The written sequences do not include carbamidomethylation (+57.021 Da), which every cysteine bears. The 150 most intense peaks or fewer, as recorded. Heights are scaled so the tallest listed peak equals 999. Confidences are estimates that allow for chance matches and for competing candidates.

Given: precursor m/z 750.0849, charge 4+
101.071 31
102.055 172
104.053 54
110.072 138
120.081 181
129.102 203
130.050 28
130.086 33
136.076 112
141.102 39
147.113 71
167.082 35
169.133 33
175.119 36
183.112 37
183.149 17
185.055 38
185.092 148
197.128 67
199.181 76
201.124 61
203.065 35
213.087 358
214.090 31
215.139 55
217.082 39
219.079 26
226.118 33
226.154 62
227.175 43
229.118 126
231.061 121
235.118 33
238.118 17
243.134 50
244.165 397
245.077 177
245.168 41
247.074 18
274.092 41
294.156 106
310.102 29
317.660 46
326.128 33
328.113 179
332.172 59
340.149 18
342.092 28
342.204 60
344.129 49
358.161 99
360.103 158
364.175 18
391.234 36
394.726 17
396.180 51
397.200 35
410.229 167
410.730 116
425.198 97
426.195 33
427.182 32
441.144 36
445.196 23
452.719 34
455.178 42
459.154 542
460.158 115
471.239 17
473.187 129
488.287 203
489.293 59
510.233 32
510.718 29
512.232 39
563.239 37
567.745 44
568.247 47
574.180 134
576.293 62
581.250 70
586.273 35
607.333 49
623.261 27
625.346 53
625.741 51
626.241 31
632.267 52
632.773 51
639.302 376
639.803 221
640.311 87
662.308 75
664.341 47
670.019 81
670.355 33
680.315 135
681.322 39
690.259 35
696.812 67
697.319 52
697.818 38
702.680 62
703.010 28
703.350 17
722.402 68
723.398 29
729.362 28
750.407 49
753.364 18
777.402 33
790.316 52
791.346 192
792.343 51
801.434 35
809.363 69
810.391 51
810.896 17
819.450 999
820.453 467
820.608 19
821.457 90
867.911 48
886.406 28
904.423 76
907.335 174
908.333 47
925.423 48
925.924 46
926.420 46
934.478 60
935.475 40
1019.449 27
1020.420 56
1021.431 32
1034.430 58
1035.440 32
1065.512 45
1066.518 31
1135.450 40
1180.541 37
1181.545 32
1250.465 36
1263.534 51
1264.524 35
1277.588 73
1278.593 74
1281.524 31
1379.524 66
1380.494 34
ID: VGHMSS[Phospho]VELDDELLDPDMDPPHPFPK
Match probability: 80%
Alternative assignments: VGHMS[Phospho]SVELDDELLDPDMDPPHPFPK [20%]
Species: Homo sapiens; Observed mass: 2996.310 Da
Peaks accounted for (top candidate): 147.113 = y1, 244.165 = y2, 391.234 = y3, 488.287 = y4, 625.346 = y5, 722.402 = y6, 819.450 = y7, 410.229 = y7^2, 934.478 = y8, 1065.512 = y9, 1180.541 = y10, 1277.588 = y11, 639.302 = y11^2, 696.812 = y12^2, 753.364 = y13^2, 294.156 = b3, 425.198 = b4, 512.232 = b5, 907.335 = b8, 1020.420 = b9, 510.718 = b9^2, 1135.450 = b10, 1250.465 = b11, 625.741 = b11^2, 1379.524 = b12, 690.259 = b12^2, 130.086 = y1-NH3, 226.154 = y2-H2O, 581.250 = b6-H3PO4, 680.315 = b7-H3PO4, 809.363 = b8-H3PO4, 129.102 = a2, 397.200 = a4, 185.092 = DP-CO internal, 199.181 = LL-CO internal, 201.124 = VE-CO internal, 203.065 = DD-CO internal, 213.087 = DP internal, 215.139 = EL-CO internal, 217.082 = DE-CO internal, 219.079 = MS internal, 227.175 = LL internal, 229.118 = VE internal, 231.061 = DD internal, 235.118 = PH internal, 243.134 = EL internal, 245.077 = DE internal, 247.074 = DM internal, 326.128 = GHM internal, 328.113 = DPD internal, 332.172 = PPH internal, 340.149 = ELD-H2O internal, 342.092 = DDE-H2O internal, 342.204 = VEL internal, 344.129 = PDM internal, 358.161 = ELD internal, 360.103 = DDE internal, 459.154 = DPDM internal, 473.187 = ELDD internal, 576.293 = PPHPF internal, 102.055 = imm E, 104.053 = imm M, 110.072 = imm H, 120.081 = imm F, 214.090 = DP internal+i, 245.168 = y2+i, 410.730 = y7^2+i, 460.158 = DPDM internal+i, 489.293 = y4+i, 626.241 = b11^2+i, 639.803 = y11^2+i, 640.311 = y11^2+2i, 681.322 = b7-H3PO4+i, 697.319 = y12^2+i, 697.818 = y12^2+2i, 820.453 = y7+i, 821.457 = y7+2i, 908.333 = b8+i, 935.475 = y8+i, 1021.431 = b9+i, 1066.518 = y9+i, 1181.545 = y10+i, 1278.593 = y11+i

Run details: Species: Homo sapiens. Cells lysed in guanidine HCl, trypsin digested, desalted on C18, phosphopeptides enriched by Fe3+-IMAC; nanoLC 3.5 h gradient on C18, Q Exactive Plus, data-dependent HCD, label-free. Recorded for this sample: health: multiple myeloma; strain: MM.1S; extract: phosphopeptide enrichment (Fe3+-IMAC). The protein sample was treated with trypsin for digestion. Instrument = Q Exactive Plus; fragmentation = HCD.